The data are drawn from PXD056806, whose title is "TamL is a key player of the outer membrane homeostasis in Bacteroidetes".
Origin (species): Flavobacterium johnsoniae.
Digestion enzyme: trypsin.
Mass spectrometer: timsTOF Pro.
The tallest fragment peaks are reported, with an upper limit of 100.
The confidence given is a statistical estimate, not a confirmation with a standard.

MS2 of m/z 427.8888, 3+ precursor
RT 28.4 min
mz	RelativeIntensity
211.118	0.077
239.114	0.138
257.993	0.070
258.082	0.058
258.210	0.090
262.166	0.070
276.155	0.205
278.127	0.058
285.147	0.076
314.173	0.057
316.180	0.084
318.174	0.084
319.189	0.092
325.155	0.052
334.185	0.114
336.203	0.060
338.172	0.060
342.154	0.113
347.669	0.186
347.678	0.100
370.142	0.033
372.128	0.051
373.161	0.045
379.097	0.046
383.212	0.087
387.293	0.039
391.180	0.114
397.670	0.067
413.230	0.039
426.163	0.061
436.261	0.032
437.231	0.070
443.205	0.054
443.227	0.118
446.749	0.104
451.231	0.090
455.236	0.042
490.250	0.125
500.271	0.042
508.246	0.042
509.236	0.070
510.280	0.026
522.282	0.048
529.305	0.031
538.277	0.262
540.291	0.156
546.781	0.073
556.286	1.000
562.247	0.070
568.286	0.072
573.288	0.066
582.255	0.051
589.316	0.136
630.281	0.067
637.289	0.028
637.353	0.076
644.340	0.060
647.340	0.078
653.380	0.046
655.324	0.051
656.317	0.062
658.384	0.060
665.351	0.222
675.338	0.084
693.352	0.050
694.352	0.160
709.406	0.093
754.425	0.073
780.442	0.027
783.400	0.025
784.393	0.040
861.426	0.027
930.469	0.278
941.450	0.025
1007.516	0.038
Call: HTIFGHVVDEK (prob. 0.99)
Mods: none; Theoretical neutral mass: 1280.6513 Da; Intensity explained: 48%; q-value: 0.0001; Order not fixed by the main ion series: H1-T2
Peak annotations: 276.155 (y2), 391.180 (y3), 490.250 (y4), 589.316 (y5), 783.400 (y7), 930.469 (y8), 522.282 (y9++), 239.114 (b2), 556.286 (b5), 693.352 (b6), 568.286 (b10++), 334.185 (b3-H2O), 538.277 (b5-H2O), 675.338 (b6-H2O), 338.172 (b6-H2O++), 211.118 (a2), 665.351 (a6), 314.173 (internal VVD), 336.203 (internal HVV), 342.154 (internal FGH), 451.231 (internal HVVD)